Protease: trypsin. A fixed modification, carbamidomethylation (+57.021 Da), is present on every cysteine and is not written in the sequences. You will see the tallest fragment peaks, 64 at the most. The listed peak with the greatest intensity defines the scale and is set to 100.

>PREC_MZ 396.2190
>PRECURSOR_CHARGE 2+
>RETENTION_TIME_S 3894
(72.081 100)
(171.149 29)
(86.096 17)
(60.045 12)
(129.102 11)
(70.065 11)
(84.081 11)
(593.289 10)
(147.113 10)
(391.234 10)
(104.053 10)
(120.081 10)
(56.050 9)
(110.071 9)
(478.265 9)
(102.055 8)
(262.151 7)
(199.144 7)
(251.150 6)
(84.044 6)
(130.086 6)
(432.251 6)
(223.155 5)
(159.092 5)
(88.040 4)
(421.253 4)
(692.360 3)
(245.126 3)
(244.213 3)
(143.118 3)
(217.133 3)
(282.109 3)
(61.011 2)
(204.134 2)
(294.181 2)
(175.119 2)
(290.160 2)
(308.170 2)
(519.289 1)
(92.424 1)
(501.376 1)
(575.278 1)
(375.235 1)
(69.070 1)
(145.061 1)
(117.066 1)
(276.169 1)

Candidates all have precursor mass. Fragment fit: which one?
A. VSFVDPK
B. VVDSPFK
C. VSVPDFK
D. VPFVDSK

B; VVDSPFK. How many b and y ions does each candidate match? 2 for A, 7 for B, 3 for C and 2 for D.

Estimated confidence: 99%
Ion assignments: imm(V) (72.08), a2 (171.15), imm(S) (60.05), y1-H2O (129.10), imm(P) (70.07), imm(K-NH3) (84.08), y5 (593.29), y1 (147.11), y3 (391.23), imm(F) (120.08), y4 (478.27), b2 (199.14), y1-NH3 (130.09), imm(D) (88.04), y6 (692.36), PF internal (245.13), PF-CO internal (217.13), y2 (294.18), y5-H2O (575.28), y2-H2O (276.17)